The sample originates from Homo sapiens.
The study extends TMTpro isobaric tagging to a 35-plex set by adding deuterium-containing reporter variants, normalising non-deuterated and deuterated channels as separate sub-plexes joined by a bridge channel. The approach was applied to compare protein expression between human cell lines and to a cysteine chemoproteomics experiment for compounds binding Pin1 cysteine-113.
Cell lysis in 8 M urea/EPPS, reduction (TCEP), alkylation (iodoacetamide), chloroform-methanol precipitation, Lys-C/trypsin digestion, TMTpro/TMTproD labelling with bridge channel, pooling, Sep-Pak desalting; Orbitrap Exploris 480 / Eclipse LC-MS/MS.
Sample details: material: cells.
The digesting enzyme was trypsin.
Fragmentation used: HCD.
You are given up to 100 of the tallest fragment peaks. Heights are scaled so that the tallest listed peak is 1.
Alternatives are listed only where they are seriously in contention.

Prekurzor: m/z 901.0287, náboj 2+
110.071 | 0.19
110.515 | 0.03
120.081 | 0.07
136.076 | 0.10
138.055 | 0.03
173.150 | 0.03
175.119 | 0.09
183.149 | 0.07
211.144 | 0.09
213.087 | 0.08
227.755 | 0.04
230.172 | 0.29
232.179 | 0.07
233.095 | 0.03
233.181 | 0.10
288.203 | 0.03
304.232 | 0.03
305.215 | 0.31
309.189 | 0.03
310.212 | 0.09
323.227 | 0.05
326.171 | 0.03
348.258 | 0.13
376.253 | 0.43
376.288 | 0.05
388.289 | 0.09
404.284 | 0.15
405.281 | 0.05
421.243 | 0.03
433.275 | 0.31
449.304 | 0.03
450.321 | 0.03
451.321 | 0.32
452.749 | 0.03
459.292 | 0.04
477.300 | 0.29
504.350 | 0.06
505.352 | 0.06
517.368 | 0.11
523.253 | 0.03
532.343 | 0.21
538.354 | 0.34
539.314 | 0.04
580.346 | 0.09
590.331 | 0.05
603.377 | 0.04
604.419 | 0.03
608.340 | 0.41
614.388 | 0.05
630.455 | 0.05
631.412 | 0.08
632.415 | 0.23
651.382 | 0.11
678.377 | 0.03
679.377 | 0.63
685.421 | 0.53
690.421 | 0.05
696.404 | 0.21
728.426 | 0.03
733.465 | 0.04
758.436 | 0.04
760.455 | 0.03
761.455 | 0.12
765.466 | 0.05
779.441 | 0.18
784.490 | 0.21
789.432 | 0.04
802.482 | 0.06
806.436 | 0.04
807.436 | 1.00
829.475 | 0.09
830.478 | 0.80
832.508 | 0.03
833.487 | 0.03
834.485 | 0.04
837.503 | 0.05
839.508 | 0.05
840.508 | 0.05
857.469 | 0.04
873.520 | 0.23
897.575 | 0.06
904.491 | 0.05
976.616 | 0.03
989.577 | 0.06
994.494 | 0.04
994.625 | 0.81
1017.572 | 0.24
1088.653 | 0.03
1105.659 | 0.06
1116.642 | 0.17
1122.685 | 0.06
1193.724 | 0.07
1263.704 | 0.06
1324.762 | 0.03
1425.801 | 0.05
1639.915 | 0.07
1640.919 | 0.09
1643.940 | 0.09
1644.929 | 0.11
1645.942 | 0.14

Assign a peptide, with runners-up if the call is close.
[+304.2071]-ATMAQPLVFSK[+304.2071] - 99%

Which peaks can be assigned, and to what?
{"y1+": 451.321, "y2+": 538.354, "y3+": 685.421, "y4+": 784.490, "y5+": 897.575, "y6+": 994.625, "y7+": 1122.685, "y8+": 1193.724, "y9+": 1324.762, "y10+": 1425.801, "b1+": 376.253, "b2+": 477.300, "b3+": 608.340, "b4+": 679.377, "b5+": 807.436, "b6+": 904.491, "b7+": 1017.572, "b8+": 1116.642, "b9+": 1263.704, "y6-H2O+": 976.616, "y7-NH3+": 1105.659, "b2-H2O+": 459.292, "b3-H2O+": 590.331, "b5-H2O+": 789.432, "a1+": 348.258, "a2+": 449.304, "a3+": 580.346, "a4+": 651.382, "a5+": 779.441, "a7+": 989.577, "a8+": 1088.653, "internal PL-CO": 183.149, "internal PL": 211.144, "internal TM": 233.095, "internal PLV": 310.212, "immonium F": 120.081, "tag ion": 305.215}

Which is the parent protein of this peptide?
KN motif and ankyrin repeat domain-containing protein 1 (KANK1, Q14678), residues 504 to 514.

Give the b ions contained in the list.
b1, b2, b3, b4, b5, b6, b7, b8 and b9.

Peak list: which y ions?
y1, y2, y3, y4, y5, y6, y7, y8, y9 and y10.